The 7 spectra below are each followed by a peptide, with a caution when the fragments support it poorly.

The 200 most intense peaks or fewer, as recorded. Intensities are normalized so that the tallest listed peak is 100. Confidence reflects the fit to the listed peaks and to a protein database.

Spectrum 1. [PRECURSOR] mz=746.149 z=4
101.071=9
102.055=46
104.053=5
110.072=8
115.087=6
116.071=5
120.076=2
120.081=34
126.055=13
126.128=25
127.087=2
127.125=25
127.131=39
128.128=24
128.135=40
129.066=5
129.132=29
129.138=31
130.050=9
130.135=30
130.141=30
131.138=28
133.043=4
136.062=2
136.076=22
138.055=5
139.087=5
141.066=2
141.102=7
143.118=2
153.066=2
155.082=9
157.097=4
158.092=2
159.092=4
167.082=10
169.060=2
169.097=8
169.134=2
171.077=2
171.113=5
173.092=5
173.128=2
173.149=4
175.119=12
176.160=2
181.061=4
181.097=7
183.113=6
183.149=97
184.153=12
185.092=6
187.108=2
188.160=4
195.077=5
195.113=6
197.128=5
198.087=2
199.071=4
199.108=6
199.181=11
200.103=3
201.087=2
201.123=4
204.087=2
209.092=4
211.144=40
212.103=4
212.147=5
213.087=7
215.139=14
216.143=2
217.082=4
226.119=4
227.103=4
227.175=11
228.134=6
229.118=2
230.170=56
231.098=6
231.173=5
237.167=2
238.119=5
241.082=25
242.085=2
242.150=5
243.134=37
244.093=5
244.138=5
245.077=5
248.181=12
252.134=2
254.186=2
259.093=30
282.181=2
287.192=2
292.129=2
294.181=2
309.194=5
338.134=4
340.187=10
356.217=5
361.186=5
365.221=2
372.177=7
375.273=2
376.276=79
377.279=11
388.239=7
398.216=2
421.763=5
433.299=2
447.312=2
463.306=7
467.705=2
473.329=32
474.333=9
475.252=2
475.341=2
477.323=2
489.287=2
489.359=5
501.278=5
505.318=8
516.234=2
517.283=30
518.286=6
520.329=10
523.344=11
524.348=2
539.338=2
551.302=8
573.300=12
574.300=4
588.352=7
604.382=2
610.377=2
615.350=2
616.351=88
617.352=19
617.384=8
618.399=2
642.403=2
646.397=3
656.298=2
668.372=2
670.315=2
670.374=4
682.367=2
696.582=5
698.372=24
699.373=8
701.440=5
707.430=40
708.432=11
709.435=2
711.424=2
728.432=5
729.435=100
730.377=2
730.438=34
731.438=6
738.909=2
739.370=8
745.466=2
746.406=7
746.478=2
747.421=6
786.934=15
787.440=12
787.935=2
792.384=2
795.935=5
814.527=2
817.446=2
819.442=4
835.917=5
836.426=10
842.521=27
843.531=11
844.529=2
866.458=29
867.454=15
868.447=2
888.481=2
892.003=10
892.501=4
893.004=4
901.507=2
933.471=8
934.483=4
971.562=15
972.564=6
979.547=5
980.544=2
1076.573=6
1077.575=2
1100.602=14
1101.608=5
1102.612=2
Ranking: no peptide assigned

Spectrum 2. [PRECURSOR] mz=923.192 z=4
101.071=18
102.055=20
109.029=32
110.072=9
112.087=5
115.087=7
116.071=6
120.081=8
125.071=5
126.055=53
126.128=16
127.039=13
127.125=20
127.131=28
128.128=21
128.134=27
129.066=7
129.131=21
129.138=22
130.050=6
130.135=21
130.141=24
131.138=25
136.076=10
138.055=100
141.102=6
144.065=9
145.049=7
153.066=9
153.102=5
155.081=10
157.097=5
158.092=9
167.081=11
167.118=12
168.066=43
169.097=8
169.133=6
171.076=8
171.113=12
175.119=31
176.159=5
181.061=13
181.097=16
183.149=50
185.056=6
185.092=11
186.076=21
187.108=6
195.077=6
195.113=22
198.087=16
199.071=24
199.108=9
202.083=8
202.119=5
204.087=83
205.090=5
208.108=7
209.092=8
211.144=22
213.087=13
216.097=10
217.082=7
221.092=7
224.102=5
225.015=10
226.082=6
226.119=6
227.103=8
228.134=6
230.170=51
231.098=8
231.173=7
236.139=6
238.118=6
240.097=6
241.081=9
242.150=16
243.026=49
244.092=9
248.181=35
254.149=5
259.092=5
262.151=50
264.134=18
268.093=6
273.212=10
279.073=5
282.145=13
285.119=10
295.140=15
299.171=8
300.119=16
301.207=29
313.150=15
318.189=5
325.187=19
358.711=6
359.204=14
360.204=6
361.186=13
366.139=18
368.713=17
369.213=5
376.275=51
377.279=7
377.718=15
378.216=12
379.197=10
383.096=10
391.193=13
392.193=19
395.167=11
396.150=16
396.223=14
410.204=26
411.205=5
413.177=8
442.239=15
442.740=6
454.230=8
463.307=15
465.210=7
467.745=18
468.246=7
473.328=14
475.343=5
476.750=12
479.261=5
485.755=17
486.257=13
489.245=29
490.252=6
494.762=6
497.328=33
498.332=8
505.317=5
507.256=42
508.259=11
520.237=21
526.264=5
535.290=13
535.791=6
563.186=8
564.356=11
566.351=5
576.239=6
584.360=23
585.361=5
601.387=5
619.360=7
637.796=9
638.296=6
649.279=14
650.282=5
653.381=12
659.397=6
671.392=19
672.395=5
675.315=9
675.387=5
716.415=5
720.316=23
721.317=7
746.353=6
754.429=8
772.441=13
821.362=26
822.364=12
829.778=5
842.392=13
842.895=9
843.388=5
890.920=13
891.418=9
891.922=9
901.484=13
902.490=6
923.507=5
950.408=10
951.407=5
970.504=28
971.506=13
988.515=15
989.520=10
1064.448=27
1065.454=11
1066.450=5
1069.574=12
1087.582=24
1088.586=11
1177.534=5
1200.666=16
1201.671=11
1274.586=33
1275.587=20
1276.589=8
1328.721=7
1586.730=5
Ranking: not identified

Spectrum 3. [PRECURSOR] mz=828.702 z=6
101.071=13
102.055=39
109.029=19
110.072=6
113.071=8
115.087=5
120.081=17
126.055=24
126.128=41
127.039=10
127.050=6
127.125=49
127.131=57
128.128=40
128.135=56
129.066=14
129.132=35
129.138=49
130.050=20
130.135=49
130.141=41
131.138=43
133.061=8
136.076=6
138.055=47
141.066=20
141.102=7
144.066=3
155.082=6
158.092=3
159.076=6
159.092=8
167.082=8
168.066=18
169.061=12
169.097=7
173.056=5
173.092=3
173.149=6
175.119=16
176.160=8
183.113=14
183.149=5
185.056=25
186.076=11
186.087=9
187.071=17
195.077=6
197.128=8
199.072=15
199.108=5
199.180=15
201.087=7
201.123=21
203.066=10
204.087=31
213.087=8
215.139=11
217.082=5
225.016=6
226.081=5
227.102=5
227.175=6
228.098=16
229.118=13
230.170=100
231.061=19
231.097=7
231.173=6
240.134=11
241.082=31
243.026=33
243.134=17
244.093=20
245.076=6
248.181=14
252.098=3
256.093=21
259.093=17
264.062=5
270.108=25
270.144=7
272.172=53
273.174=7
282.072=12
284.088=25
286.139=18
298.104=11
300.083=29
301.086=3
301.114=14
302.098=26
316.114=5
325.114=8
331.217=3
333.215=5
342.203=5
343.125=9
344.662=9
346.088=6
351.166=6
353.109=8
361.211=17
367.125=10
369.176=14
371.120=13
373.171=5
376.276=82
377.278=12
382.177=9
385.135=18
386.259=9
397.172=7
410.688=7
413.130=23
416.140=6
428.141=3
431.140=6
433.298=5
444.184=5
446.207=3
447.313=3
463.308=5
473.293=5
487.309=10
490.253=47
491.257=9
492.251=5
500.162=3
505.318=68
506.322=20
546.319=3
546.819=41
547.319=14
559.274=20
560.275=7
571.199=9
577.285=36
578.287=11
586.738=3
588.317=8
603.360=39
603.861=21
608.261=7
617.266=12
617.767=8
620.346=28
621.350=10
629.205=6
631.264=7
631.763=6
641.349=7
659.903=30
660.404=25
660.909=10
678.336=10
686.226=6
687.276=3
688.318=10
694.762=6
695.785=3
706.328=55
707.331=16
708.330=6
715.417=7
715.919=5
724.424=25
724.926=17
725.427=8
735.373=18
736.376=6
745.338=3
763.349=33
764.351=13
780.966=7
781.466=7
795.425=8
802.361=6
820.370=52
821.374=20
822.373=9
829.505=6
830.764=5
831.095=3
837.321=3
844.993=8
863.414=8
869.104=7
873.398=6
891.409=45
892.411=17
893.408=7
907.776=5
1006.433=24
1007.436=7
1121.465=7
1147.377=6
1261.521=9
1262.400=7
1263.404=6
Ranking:
1. [+229.1629]-MESEGGADDS[+79.9663]AEEGDLLDDDDNEDRGDDQLELIK[+229.1629]DDEK[+229.1629] as its M+2 isotope, highly likely
PTMs: a TMT 6/10/11-plex tag on the N-terminus, phosphorylation on S10, a TMT 6/10/11-plex tag on K34 and a TMT 6/10/11-plex tag on K38
Calculated monoisotopic mass: 4964.1646 Da
Protein's organism: Homo sapiens
Peaks accounted for:
mz,ion
376.276,y1
505.318,y2
620.346,y3
735.373,y4
546.819,y5²⁺
603.360,y6²⁺
659.903,y7²⁺
724.424,y8²⁺
780.966,y9²⁺
844.993,y10²⁺
830.764,y17³⁺
869.104,y18³⁺
361.211,b1
490.253,b2
577.285,b3
706.328,b4
763.349,b5
820.370,b6
891.409,b7
1006.433,b8
1121.465,b9
487.309,y2-H2O
715.417,y8-H2O²⁺
559.274,b3-H2O
688.318,b4-H2O
745.338,b5-H2O
802.361,b6-H2O
873.398,b7-H2O
1261.521,b11-H3PO4
333.215,a1
678.336,a4
863.414,a7
186.087,int. GGA
226.081,int. EGG-H2O
244.093,int. EGG
286.139,int. GDL
298.104,int. EEG-H2O
301.114,int. GGAD
302.098,int. ADD
316.114,int. EEG
342.203,int. DLL
346.088,int. DDD
416.140,int. GDDQ
431.140,int. EEGD
444.184,int. DRGD
588.317,int. K[+229.1629]DD
101.071,Imm-Q
102.055,Imm-E
230.170,cleaved tag
126.128,reporter
127.125,reporter
127.131,reporter
128.128,reporter
128.135,reporter
129.132,reporter
129.138,reporter
130.135,reporter
130.141,reporter
131.138,reporter
231.173,cleaved tag iso1
377.278,y1 iso1
491.257,b2 iso1
506.322,y2 iso1
547.319,y5²⁺ iso1
560.275,b3-H2O iso1
578.287,b3 iso1
603.861,y6²⁺ iso1
621.350,y3 iso1
660.404,y7²⁺ iso1
660.909,y7²⁺ iso2
707.331,b4 iso1
708.330,b4 iso2
715.919,y8-H2O²⁺ iso1
724.926,y8²⁺ iso1
725.427,y8²⁺ iso2
736.376,y4 iso1
764.351,b5 iso1
781.466,y9²⁺ iso1
821.374,b6 iso1
822.373,b6 iso2
831.095,y17³⁺ iso1
892.411,b7 iso1
893.408,b7 iso2
1007.436,b8 iso1

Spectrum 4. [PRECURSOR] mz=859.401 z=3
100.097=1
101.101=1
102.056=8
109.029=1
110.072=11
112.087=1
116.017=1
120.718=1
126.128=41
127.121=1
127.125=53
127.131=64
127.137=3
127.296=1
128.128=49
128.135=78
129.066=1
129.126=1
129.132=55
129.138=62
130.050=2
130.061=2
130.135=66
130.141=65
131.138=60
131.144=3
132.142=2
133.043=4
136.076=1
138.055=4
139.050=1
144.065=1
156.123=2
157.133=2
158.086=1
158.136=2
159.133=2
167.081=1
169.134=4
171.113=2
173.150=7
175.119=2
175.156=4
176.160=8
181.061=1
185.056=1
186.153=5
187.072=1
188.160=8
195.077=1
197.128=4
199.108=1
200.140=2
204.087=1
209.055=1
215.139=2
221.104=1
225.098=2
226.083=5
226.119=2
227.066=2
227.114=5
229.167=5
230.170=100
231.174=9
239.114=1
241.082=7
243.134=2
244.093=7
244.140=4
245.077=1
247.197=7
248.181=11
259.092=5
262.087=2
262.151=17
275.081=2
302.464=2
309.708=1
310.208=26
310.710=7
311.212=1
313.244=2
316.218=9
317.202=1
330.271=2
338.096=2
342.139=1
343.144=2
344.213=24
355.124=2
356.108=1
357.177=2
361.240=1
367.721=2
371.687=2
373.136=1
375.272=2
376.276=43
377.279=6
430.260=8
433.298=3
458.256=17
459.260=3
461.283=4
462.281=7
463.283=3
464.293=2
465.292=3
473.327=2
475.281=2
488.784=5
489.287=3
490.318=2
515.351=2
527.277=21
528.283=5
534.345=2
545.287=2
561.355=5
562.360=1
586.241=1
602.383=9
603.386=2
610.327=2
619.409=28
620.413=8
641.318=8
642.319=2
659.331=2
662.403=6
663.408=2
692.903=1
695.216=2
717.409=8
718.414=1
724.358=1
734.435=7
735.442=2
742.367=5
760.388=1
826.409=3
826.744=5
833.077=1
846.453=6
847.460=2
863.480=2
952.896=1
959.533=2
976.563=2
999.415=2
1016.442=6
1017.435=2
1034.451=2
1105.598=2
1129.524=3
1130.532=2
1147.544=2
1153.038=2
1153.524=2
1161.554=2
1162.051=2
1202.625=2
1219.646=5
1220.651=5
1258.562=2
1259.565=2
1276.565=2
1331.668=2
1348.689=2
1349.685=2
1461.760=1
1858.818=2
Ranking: unknown

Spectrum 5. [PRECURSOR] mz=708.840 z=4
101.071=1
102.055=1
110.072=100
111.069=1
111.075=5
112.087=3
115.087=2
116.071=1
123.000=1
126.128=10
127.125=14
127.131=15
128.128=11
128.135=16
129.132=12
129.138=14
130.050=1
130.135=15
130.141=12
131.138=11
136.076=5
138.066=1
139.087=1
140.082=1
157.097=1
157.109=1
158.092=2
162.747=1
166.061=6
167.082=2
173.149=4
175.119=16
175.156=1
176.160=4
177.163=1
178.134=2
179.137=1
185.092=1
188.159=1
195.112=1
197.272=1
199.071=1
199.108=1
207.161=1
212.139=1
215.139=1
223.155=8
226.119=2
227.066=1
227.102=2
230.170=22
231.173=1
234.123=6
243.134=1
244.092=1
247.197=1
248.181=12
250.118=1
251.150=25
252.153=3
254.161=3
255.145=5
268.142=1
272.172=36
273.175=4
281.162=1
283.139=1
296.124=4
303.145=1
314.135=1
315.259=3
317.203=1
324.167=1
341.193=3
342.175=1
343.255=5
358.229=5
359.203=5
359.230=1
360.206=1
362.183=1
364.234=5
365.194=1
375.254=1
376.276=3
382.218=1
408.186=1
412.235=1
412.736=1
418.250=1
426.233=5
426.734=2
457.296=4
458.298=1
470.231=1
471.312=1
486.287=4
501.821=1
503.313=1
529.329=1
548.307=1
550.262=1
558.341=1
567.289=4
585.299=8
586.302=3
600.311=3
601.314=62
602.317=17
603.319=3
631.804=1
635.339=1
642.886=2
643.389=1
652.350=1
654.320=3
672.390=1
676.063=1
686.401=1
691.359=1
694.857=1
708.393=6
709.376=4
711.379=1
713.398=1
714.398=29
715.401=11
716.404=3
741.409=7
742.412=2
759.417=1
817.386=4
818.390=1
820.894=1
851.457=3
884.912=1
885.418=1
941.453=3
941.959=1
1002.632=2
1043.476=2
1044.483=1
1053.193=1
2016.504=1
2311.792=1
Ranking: unassigned

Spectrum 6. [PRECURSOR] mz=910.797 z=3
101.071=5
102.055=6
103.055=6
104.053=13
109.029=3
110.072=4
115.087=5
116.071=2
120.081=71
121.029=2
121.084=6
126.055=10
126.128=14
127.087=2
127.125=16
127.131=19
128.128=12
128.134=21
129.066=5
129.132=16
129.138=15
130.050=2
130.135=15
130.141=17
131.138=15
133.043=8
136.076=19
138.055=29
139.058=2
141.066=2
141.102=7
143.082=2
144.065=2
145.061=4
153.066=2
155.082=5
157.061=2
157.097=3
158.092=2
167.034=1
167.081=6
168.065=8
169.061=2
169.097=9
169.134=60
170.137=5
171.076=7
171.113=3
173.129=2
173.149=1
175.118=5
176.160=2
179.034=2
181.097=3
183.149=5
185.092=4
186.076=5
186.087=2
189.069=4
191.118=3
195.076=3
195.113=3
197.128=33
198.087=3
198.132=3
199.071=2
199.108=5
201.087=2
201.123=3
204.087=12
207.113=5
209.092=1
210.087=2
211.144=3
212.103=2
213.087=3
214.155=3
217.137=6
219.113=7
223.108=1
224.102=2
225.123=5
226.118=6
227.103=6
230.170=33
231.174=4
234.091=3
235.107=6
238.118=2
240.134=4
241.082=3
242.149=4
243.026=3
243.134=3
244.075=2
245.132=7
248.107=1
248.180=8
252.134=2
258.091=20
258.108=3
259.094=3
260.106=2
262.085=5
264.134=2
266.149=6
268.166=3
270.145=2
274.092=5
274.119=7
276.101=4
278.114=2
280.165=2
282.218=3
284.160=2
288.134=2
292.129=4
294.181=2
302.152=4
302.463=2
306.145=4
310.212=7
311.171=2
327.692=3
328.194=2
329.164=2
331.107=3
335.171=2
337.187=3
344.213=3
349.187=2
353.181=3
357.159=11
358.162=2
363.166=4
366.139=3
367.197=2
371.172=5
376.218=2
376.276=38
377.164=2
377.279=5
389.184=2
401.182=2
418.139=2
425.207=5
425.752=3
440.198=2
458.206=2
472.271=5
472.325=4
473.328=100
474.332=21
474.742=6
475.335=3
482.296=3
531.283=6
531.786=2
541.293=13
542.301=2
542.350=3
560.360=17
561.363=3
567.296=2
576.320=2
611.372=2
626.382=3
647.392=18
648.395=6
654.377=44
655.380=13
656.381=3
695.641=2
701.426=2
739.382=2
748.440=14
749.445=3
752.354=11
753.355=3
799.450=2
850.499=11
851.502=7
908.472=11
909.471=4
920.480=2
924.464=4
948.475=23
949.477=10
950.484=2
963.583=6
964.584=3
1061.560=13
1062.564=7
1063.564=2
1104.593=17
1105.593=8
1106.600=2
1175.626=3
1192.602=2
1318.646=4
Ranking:
1. [+229.1629]-NQS[+79.9663]LPVIMGSFAAPVC[+57.0215]TSSPK[+229.1629] as its M+1 isotope, almost certain
PTMs: a TMT 6/10/11-plex tag on the N-terminus, phosphorylation on S3, carbamidomethylation on C16 and a TMT 6/10/11-plex tag on K21
Calculated monoisotopic mass: 2728.3735 Da
Protein's organism: Homo sapiens
Peaks accounted for:
mz,ion
376.276,y1
473.328,y2
560.360,y3
647.392,y4
748.440,y5
908.472,y6
1104.593,y8
1175.626,y9
344.213,b1
472.271,b2
752.354,b4
948.475,b6
1061.560,b7
1192.602,b8
542.350,y3-H2O
541.293,b3-H3PO4
654.377,b4-H3PO4
850.499,b6-H3PO4
963.583,b7-H3PO4
1318.646,b10-H2O
920.480,a6
115.087,int. AA-CO
141.102,int. AP-CO
143.082,int. AA
145.061,int. GS
157.097,int. SP-CO
167.081,int. SP-H2O
169.097,int. AP
169.134,int. PV-CO
183.149,int. LP-CO
185.092,int. SP
189.069,int. MG
191.118,int. FA-CO
197.128,int. PV
207.113,int. SF-CO
211.144,int. LP
217.137,int. IM-CO
219.113,int. FA
234.091,int. C[+57.0215]T-CO
235.107,int. SF
240.134,int. AAP
244.075,int. C[+57.0215]T-H2O
245.132,int. IM
258.091,int. MGS-H2O
260.106,int. VC[+57.0215]
262.085,int. C[+57.0215]T
268.166,int. APV
274.119,int. GSF-H2O
276.101,int. MGS
288.134,int. SFA-H2O
292.129,int. GSF
302.152,int. IMG
306.145,int. SFA
310.212,int. LPV
357.159,int. PVC[+57.0215]
363.166,int. GSFA
389.184,int. IMGS
458.206,int. PVC[+57.0215]T
101.071,Imm-Q
104.053,Imm-M
120.081,Imm-F
133.043,Imm-C(cam)
230.170,cleaved tag
126.128,reporter
127.125,reporter
127.131,reporter
128.128,reporter
128.134,reporter
129.132,reporter
129.138,reporter
130.135,reporter
130.141,reporter
131.138,reporter
121.084,Imm-F iso1
170.137,int. PV-CO iso1
198.132,int. PV iso1
231.174,cleaved tag iso1
259.094,int. MGS-H2O iso1
358.162,int. PVC[+57.0215] iso1
377.279,y1 iso1
474.332,y2 iso1
475.335,y2 iso2
542.301,b3-H3PO4 iso1
561.363,y3 iso1
648.395,y4 iso1
655.380,b4-H3PO4 iso1
656.381,b4-H3PO4 iso2
749.445,y5 iso1
753.355,b4 iso1
851.502,b6-H3PO4 iso1
909.471,y6 iso1
949.477,b6 iso1
950.484,b6 iso2
964.584,b7-H3PO4 iso1
1062.564,b7 iso1
1063.564,b7 iso2
1105.593,y8 iso1
1106.600,y8 iso2

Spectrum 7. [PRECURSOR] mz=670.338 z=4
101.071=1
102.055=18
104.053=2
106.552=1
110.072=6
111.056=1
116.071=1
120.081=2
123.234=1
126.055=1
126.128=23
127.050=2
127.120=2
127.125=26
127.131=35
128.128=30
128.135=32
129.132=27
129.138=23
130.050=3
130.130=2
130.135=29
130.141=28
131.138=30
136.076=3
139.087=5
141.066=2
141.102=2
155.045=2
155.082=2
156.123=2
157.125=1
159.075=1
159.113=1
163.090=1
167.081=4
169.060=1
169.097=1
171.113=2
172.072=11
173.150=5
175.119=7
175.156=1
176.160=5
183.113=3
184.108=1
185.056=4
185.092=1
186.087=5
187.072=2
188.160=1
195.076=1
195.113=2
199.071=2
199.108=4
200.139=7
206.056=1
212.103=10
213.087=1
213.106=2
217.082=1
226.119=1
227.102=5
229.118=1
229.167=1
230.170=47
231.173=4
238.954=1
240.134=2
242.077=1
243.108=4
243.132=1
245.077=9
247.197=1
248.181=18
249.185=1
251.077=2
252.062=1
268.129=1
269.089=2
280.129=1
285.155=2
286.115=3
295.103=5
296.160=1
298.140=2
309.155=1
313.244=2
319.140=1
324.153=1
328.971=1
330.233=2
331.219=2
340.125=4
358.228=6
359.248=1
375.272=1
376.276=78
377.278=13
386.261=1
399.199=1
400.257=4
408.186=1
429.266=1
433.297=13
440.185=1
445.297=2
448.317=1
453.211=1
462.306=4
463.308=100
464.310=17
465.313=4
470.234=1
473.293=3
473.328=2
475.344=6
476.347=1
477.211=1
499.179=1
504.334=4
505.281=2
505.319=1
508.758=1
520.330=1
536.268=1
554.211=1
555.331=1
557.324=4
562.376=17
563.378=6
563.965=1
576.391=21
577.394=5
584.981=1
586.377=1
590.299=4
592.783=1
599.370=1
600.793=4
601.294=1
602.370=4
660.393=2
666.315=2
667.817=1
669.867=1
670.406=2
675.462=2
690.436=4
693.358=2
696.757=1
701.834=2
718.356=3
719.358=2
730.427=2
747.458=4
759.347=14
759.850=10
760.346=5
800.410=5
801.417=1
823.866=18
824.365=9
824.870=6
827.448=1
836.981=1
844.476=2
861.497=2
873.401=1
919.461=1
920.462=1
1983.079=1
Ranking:
1. [+229.1629]-QAQQDRDEMADEVANGNLSK[+229.1629] as its M+1 isotope, almost certain
PTMs: a TMT 6/10/11-plex tag on the N-terminus and a TMT 6/10/11-plex tag on K20
Calculated monoisotopic mass: 2676.3179 Da
Protein's organism: Homo sapiens
Peaks accounted for:
mz,ion
376.276,y1
463.308,y2
576.391,y3
690.436,y4
747.458,y5
861.497,y6
358.228,b1
429.266,b2
557.324,b3
800.410,b5
536.268,b7²⁺
600.793,b8²⁺
666.315,b9²⁺
701.834,b10²⁺
759.347,b11²⁺
823.866,b12²⁺
873.401,b13²⁺
359.248,y1-NH3
445.297,y2-H2O
730.427,y5-NH3
844.476,y6-NH3
330.233,a1
159.075,int. AD-CO
171.113,int. VA
172.072,int. NG
186.087,int. AN
187.072,int. AD
217.082,int. DE-CO
229.118,int. EV
243.108,int. ANG
245.077,int. DE
285.155,int. VAN
286.115,int. NGN
399.199,int. NGNL
101.071,Imm-Q
102.055,Imm-E
104.053,Imm-M
230.170,cleaved tag
126.128,reporter
127.120,reporter
127.125,reporter
127.131,reporter
128.128,reporter
128.135,reporter
129.132,reporter
129.138,reporter
130.130,reporter
130.135,reporter
130.141,reporter
131.138,reporter
231.173,cleaved tag iso1
377.278,y1 iso1
464.310,y2 iso1
465.313,y2 iso2
577.394,y3 iso1
601.294,b8²⁺ iso1
759.850,b11²⁺ iso1
760.346,b11²⁺ iso2
801.417,b5 iso1
824.365,b12²⁺ iso1
824.870,b12²⁺ iso2

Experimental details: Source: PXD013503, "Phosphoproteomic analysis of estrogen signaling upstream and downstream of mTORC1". organism=Homo sapiens. The study examines how estrogen signaling in breast cancer cells acts upstream and downstream of mTORC1 by comparing phosphoproteomes of cells treated with estrogen alone or with estrogen plus the mTOR inhibitor rapamycin. The samples were TMT-labelled and pooled, and each run holds all conditions mixed. The peptides were measured on Q Exactive.